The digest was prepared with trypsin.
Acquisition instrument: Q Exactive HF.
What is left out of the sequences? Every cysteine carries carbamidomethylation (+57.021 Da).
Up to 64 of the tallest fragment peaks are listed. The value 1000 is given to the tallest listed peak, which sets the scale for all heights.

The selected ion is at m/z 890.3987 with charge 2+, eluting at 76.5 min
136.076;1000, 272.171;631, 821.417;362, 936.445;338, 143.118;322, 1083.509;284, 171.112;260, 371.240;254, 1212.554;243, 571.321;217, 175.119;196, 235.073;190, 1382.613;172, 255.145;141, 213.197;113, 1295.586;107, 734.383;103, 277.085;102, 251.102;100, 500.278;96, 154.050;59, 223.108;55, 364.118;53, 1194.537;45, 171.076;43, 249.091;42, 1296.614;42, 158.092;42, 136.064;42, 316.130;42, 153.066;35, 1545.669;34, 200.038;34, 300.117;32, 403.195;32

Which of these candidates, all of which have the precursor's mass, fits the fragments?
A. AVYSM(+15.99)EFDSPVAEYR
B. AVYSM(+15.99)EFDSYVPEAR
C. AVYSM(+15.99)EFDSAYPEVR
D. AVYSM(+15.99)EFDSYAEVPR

D
b and y ions matched to peaks: 7 for A, 8 for B, 8 for C and 11 for D.

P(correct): 99%
Ion assignments: imm(Y) = 136.076, a(2) = 143.118, y(1)-NH3 = 158.092, b(2) = 171.112, y(1) = 175.119, internal-YS-CO = 223.108, internal-SM(+15.99) = 235.073, internal-M(+15.99)E-CO = 249.091, internal-YS = 251.102, y(2)-NH3 = 255.145, y(2) = 272.171, internal-M(+15.99)E = 277.085, internal-SM(+15.99)E = 364.118, y(3) = 371.240, b(4)-H2O = 403.195, y(4) = 500.278, y(5) = 571.321, y(6) = 734.383, y(7) = 821.417, y(8) = 936.445, y(9) = 1083.509, y(10)-H2O = 1194.537, y(10) = 1212.554, y(11)-CH4SO = 1295.586, y(12)-CH4SO = 1382.613